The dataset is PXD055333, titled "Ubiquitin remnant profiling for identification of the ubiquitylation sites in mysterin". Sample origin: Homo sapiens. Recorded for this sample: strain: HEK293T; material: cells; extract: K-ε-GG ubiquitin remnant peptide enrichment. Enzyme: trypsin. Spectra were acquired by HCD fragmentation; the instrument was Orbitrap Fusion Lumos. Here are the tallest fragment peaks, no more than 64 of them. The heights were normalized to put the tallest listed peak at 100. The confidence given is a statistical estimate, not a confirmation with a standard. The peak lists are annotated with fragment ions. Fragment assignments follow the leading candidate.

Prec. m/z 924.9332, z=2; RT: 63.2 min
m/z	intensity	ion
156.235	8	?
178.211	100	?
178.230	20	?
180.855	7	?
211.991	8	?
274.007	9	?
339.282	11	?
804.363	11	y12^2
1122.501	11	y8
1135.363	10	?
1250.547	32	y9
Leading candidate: LQDEIQNMK(gg)EEMAR (uncertain)
Neutral mass: 1847.852 Da